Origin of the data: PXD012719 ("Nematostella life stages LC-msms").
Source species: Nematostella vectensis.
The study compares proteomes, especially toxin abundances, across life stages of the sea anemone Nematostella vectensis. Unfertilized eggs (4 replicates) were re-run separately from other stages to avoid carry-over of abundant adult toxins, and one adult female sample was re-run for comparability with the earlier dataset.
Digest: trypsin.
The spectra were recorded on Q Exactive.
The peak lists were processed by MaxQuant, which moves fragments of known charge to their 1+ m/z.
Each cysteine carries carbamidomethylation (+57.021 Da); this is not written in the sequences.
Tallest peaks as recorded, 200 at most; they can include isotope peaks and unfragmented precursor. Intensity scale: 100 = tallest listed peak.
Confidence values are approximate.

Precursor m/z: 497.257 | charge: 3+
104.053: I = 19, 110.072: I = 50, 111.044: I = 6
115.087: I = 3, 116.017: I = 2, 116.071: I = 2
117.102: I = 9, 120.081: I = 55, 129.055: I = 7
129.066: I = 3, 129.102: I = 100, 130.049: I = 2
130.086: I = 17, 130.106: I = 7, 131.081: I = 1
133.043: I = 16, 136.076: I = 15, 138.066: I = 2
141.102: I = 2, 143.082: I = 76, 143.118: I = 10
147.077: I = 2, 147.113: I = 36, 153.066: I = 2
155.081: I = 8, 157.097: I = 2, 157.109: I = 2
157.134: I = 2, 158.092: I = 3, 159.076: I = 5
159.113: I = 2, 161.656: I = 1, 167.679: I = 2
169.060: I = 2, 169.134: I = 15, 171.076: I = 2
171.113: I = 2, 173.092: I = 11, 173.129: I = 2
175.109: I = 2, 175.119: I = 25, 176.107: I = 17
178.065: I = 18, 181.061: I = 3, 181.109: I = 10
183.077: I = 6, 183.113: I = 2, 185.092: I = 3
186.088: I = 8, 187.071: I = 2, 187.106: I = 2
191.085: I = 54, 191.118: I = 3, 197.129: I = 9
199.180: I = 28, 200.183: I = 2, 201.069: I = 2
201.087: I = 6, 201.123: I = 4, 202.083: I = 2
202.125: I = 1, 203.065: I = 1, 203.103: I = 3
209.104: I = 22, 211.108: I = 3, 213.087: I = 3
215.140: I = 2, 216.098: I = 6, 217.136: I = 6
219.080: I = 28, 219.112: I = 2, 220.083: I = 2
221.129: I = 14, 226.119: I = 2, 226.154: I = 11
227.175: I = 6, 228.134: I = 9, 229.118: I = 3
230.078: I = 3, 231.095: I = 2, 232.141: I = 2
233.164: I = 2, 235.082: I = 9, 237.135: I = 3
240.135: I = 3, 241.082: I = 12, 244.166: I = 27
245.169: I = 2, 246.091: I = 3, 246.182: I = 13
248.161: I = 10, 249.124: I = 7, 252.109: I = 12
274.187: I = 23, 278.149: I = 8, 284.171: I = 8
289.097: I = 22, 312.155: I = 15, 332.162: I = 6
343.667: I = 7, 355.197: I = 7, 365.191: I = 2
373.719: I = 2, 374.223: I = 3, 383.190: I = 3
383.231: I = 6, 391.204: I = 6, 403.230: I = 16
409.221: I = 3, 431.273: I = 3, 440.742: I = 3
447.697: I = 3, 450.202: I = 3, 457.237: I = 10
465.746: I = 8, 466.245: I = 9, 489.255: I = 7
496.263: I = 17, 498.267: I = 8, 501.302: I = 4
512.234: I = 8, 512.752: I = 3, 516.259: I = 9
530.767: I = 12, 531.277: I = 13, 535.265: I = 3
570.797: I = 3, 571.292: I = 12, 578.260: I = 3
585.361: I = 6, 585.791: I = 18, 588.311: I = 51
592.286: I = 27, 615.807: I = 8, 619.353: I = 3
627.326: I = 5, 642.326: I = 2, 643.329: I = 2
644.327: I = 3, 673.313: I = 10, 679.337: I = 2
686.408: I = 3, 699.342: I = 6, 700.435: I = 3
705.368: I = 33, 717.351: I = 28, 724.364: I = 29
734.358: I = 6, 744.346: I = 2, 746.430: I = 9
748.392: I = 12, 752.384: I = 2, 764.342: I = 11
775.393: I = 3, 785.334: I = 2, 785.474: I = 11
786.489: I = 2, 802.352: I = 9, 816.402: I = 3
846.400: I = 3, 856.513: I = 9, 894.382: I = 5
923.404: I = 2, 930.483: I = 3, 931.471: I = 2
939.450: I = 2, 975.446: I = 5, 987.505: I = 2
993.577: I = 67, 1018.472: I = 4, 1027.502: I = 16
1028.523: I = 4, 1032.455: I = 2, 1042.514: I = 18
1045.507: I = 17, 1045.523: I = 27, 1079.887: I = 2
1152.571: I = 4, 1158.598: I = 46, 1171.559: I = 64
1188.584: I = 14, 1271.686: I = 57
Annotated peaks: 147.113 -> y1 | 244.166 -> y2 | 187.106 -> y3(2+) | 501.302 -> y4 | 700.435 -> y6 | 930.483 -> y8 | 465.746 -> y8(2+) | 1045.523 -> y9 | 1158.598 -> y10 | 1271.686 -> y11 | 219.080 -> b2 | 332.162 -> b3 | 129.102 -> y1-H2O | 130.086 -> y1-NH3 | 226.154 -> y2-H2O | 355.197 -> y3-H2O | 457.237 -> y8-NH3(2+) | 1027.502 -> y9-H2O | 570.797 -> y10-H2O(2+) | 571.292 -> y10-NH3(2+) | 201.069 -> b2-H2O | 191.085 -> a2 | 104.053 -> M immonium | 130.106 -> y1-H2O+i | 220.083 -> b2+i | 245.169 -> y2+i | 466.245 -> y8(2+)+i
Leading candidate: SMLIDDDAKKEPK
Assignment confidence: firm
Modified residues: none | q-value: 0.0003 | Protein: FERM domain-containing protein (NEMVEDRAFT_v1g176215, A7T1E3) | Position in protein: 352-364 | Taxon: Nematostella vectensis | Observed mass: 1488.749 Da